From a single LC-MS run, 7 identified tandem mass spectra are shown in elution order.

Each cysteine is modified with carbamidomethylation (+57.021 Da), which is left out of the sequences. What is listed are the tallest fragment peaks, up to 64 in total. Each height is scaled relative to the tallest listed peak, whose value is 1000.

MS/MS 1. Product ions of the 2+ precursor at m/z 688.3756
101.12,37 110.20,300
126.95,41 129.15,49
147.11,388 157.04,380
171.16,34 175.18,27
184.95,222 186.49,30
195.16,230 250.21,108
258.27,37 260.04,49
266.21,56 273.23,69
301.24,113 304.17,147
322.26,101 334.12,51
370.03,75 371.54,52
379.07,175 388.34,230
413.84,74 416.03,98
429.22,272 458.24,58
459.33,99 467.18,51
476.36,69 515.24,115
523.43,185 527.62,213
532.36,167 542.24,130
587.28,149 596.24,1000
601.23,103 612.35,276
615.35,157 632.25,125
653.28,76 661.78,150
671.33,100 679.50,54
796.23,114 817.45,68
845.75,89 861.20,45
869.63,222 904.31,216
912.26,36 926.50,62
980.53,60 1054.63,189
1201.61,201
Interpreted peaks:
- 147.11: y1
- 260.04: y2
- 515.24: y5
- 612.35: y6
- 869.63: y8
- 1054.63: y10
- 596.24: y11++
- 184.95: b2
- 322.26: b3
- 379.07: b4
- 615.35: b12++
- 129.15: y1-H2O
- 980.53: y9-NH3
- 304.17: b3-H2O
- 157.04: a2
- 1201.61: a12
- 679.50: prec-H2O++
- 110.20: H immonium
Rank 1: SPHGQTRPPASLK
Match probability: 99%

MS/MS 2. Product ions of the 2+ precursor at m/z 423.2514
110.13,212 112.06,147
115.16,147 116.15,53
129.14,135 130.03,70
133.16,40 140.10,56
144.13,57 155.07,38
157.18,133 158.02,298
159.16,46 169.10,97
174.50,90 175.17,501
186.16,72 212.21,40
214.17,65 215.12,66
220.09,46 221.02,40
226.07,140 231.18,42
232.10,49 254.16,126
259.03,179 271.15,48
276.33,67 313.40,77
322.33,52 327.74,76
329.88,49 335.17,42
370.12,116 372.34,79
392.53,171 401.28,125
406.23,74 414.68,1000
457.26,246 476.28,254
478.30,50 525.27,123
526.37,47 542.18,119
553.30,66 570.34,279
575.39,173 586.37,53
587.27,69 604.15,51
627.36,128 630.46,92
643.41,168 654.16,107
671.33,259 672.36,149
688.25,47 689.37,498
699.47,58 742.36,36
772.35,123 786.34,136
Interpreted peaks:
- 175.17: y1
- 476.28: y4
- 575.39: y5
- 689.37: y6
- 271.15: b2
- 370.12: b3
- 457.26: b4
- 570.34: b5
- 671.33: b6
- 157.18: y1-H2O
- 254.16: b2-NH3
- 553.30: b5-NH3
- 129.14: a1
- 643.41: a6
- 414.68: prec-H2O++
Rank 1: RNVSLTR
Match probability: 98%

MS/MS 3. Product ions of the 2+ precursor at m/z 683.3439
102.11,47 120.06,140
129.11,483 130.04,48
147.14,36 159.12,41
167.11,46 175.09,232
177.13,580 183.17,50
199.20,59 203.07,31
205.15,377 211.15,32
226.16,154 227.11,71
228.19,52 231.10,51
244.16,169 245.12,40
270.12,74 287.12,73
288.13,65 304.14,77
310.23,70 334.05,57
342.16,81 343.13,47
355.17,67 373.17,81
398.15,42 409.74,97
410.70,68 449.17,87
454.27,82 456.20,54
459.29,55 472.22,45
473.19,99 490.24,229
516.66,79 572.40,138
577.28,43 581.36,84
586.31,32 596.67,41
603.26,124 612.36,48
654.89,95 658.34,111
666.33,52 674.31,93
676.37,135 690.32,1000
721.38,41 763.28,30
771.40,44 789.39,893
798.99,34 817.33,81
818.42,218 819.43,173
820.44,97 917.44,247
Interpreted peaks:
- 175.09: y1
- 304.14: y2
- 490.24: y3
- 603.26: y4
- 690.32: y5
- 789.39: y6
- 917.44: y7
- 459.29: y7++
- 581.36: y9++
- 654.89: y10++
- 205.15: b2
- 334.05: b3
- 449.17: b4
- 577.28: b5
- 676.37: b6
- 763.28: b7
- 287.12: y2-NH3
- 472.22: y3-H2O
- 473.19: y3-NH3
- 586.31: y4-NH3
- 771.40: y6-H2O
- 572.40: y9-H2O++
- 658.34: b6-H2O
- 177.13: a2
- 674.31: prec-H2O++
- 120.06: F immonium
- 159.12: W immonium
Rank 1: GFEDKVSIWER
Match probability: 99%

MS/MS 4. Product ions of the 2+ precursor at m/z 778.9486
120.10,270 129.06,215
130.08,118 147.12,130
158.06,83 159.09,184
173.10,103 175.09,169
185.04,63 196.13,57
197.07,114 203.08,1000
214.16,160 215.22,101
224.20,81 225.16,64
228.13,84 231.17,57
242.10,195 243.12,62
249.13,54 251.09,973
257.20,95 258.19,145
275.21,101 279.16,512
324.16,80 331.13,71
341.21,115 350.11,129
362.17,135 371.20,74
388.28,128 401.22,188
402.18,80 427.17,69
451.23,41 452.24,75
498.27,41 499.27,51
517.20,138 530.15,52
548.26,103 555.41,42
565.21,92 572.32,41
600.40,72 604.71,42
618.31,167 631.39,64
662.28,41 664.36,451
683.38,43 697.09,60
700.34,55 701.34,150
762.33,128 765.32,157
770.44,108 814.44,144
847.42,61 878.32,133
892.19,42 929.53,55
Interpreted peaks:
- 147.12: y1
- 517.20: y4
- 242.10: b2
- 341.21: b3
- 129.06: y1-H2O
- 258.19: y2-H2O
- 371.20: y3-H2O
- 499.27: y4-H2O
- 224.20: b2-H2O
- 324.16: b3-NH3
- 451.23: b4-H2O
- 452.24: b4-NH3
- 565.21: b5-NH3
- 214.16: a2
- 683.38: a6
Rank 1: QLVQLETDLKIEK
Match probability: 90%

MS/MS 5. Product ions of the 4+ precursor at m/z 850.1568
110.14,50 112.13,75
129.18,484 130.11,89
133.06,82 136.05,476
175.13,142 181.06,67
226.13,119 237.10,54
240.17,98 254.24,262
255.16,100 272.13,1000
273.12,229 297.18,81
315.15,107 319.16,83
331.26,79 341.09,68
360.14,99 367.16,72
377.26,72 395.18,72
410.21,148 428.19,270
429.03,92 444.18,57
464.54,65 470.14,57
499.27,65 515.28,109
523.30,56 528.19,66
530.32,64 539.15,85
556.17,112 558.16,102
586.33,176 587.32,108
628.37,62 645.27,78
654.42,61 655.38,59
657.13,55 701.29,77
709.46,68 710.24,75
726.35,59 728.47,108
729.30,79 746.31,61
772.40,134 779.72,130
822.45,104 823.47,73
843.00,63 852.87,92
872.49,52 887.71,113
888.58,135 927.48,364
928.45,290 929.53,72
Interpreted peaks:
- 175.13: y1
- 331.26: y3
- 444.18: y4
- 515.28: y5
- 586.33: y6
- 701.29: y7
- 927.48: y9
- 728.47: y14++
- 887.71: y17++
- 315.15: b3
- 428.19: b4
- 709.46: b7
- 822.45: b8
- 297.18: b3-H2O
- 410.21: b4-H2O
- 136.05: Y immonium
- 429.03: b4 isotope
Rank 1: ADKIPPSLYSTYCQACSAAEEKPEDAALGVR
Match probability: 99%

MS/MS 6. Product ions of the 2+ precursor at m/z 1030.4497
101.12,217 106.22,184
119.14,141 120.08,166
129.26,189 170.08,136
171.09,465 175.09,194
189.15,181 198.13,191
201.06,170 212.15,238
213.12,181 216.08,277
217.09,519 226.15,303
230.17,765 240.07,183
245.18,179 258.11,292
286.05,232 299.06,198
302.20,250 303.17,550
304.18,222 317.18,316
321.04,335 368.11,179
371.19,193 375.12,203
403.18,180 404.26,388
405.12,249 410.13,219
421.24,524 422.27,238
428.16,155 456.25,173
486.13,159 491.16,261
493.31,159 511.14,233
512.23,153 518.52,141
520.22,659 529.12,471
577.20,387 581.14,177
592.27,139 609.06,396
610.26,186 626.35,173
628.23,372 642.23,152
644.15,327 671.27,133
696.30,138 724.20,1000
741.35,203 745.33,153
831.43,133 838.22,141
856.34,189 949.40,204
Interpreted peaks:
- 106.22: y1
- 321.04: y3
- 302.20: b3
- 609.06: b5
- 724.20: b6
- 949.40: b8
- 175.09: y2-H2O
- 491.16: y5-H2O
- 581.14: a5
- 696.30: a6
Rank 1: FGPFCDPQSTDVISSTQSS
Match probability: 90%

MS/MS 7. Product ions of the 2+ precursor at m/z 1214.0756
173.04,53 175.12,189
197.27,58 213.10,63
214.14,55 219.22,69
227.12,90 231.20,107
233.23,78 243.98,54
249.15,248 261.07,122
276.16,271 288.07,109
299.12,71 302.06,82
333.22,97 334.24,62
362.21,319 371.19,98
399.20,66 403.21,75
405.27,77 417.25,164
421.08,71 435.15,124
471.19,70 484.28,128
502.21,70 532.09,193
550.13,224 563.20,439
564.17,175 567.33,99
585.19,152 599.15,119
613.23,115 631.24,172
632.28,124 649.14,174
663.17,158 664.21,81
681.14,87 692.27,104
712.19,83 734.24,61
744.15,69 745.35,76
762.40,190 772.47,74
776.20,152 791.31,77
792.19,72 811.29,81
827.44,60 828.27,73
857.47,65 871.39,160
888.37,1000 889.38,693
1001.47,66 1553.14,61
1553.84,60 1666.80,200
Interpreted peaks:
- 175.12: y1
- 276.16: y2
- 405.27: y3
- 563.20: y5
- 692.27: y6
- 791.31: y7
- 888.37: y8
- 1001.47: y9
- 502.21: b5
- 649.14: b6
- 762.40: b7
- 871.39: y8-NH3
- 484.28: b5-H2O
- 631.24: b6-H2O
- 744.15: b7-H2O
- 745.35: b7-NH3
- 857.47: b8-H2O
- 243.98: a3
- 734.24: a7
- 564.17: y5 isotope
- 889.38: y8 isotope
Rank 1: VDGETM[+15.9949]IIMDSFALPVEGTETR
Match probability: 99%

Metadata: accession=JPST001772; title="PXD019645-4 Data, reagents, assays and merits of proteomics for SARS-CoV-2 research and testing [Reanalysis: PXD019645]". The digesting enzyme was trypsin. Mass spectrometer used: Orbitrap Fusion Lumos. Expect fragment mass errors of up to 0.5 m/z.